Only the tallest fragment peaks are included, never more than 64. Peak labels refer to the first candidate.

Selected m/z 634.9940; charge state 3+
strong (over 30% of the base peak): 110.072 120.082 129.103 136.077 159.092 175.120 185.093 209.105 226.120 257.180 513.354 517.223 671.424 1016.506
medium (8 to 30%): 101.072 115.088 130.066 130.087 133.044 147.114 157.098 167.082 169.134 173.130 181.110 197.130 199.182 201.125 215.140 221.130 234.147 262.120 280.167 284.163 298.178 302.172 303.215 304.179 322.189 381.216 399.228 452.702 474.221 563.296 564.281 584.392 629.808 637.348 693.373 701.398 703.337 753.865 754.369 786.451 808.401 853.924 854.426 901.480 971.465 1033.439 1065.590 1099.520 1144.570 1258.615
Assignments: y1 = 175.12 | y2 = 303.22 | y4 = 513.35 | y4^2 = 257.18 | y5 = 584.39 | y6 = 671.42 | y7 = 786.45 | y8 = 901.48 | y9 = 1016.51 | y10 = 1144.57 | y11 = 1258.62 | y11^2 = 629.81 | y12^2 = 703.34 | y13^2 = 753.87 | y15^2 = 853.92 | b2 = 197.13 | b3 = 284.16 | b10-H2O = 1099.52 | a2 = 169.13 | int. PSL-H2O = 280.17 | int. PSL = 298.18 | int. SLT = 302.17 | int. PSLT = 399.23 | immonium Q = 101.07 | immonium F = 120.08 | y13^2 iso1 = 754.37 | y15^2 iso1 = 854.43
Call: VPSLTFNQDDDSAPLKR
Est. probability: 0.99
Mods: none; Calculated monoisotopic mass: 1901.9483 Da; Error: +6.2 ppm; Matched intensity: 44%; Backbone bonds with an ion: 14 of 16; Species: Candida albicans; Measured neutral mass: 1901.960 Da

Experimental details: In terms of species, the sample is from Candida albicans. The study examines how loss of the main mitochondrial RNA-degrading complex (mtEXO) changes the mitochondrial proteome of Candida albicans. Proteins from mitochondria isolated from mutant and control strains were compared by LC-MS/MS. Enzyme: trypsin. Mass spectrometer LTQ Orbitrap Elite, fragmentation HCD.